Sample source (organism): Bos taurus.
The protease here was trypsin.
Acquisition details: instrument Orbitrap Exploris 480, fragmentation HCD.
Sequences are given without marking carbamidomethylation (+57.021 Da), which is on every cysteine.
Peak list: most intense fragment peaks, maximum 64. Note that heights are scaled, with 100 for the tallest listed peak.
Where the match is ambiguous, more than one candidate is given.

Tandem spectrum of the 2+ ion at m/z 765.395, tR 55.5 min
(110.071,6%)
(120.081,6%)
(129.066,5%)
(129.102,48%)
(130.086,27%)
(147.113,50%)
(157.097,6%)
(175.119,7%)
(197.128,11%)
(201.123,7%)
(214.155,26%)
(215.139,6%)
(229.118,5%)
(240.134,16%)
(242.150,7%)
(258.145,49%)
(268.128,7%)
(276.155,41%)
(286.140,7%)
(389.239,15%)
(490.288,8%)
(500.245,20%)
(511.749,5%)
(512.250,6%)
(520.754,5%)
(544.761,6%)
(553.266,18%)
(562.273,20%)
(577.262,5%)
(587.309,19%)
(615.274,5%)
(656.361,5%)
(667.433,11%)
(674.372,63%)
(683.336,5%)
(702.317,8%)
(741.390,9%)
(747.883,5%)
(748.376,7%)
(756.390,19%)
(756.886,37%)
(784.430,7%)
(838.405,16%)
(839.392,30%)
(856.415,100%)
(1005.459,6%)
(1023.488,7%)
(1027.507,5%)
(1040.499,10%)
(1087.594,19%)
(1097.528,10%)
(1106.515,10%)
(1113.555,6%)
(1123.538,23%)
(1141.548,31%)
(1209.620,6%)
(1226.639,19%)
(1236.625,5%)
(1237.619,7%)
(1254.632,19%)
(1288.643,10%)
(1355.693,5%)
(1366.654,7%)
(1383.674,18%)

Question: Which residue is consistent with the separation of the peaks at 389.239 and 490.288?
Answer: The distance between the peaks is 101.049, which fits the residue mass of threonine (T), 101.048.

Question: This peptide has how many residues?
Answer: It has 13 residues.

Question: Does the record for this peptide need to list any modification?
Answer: No modification to report.

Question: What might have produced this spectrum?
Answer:
  QIDLRDDPSTIEK - secure, 99%

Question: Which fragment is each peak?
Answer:
856.42 → b7
674.37 → y6
147.11 → y1
258.15 → y2-H2O
129.10 → y1-H2O
276.16 → y2
756.89 → precursor-NH3++
1141.55 → b10
839.39 → b7-NH3
130.09 → y1-NH3
214.16 → a2
1123.54 → b10-H2O
562.27 → b10-H2O++
500.25 → int. DLRD
1226.64 → a11
1254.63 → b11
587.31 → y10++
756.39 → precursor-H2O++
1383.67 → b12
838.41 → b7-H2O
389.24 → y3
197.13 → int. TI-H2O
1288.64 → y11
1040.50 → b9
741.39 → b6
490.29 → y4
268.13 → int. PST-H2O
201.12 → int. ID-CO
286.14 → int. PST
1237.62 → b11-H2O M+1
1366.65 → b12-NH3
242.15 → b2
1113.56 → a10
215.14 → int. TI
512.25 → b9-H2O++ M+1
656.36 → y6-H2O
1236.63 → b11-H2O
511.75 → b9-H2O++
683.34 → b12-H2O++
229.12 → int. ID
520.75 → b9++

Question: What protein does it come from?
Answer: Cell division control protein 42 homolog (CDC42, Q2KJ93), residues 116 to 128.

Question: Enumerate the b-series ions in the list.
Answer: b2, b6, b7, b9, b10, b11 and b12.

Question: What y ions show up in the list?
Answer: y1, y2, y3, y4, y6, y10 and y11.